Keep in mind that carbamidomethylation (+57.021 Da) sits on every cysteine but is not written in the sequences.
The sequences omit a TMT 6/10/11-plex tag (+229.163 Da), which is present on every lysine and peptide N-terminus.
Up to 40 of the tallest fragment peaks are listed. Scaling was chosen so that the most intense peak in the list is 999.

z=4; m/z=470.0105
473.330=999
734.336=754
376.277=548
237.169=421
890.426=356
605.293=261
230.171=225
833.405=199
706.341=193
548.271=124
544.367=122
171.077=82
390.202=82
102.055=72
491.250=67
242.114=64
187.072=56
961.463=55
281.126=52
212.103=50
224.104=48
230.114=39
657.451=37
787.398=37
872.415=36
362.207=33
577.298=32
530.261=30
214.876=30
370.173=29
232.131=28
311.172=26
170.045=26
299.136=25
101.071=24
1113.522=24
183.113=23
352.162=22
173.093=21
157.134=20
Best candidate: CTGGEVGATSALAPK (almost certain)
Mods: only the fixed ones
Calculated mass: 1876.0130 Da
Protein: Large ribosomal subunit protein uL11 (RPL12, P30050)
Protein's organism: Homo sapiens
Observed mass: 1876.013 Da
Assignments: Imm-E (102.055) | internal AT (173.093) | internal GE (187.072) | internal GAT-H2O (212.103) | internal GAT (230.114) | tag ion (230.171) | y2++ (237.169) | a1+ (362.207) | y1+ (376.277) | b1+ (390.202) | y2+ (473.330) | b2+ (491.250) | b3-H2O+ (530.261) | y3+ (544.367) | b3+ (548.271) | a4+ (577.298) | b4+ (605.293) | y4+ (657.451) | a5+ (706.341) | b5+ (734.336) | b6+ (833.405) | b7-H2O+ (872.415) | b7+ (890.426) | b8+ (961.463)

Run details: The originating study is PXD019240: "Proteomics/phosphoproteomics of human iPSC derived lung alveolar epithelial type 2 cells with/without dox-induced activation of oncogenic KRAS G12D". The sample derives from Homo sapiens. Sample details: strain: iPSC line with NKX2-1 GFP and SFTPC tdTomato reporters; material: iPSC-derived alveolar epithelial type 2 cells; genotype: doxycycline-inducible KRAS G12D in AAVS1; extract: whole proteome; tmt mix: doxycycline vs vehicle. Proteolysis was carried out with trypsin. Spectrometer: Q Exactive HF-X. Peaks come from MaxQuant's processed lists, in which most multiply charged fragments are given as 1+.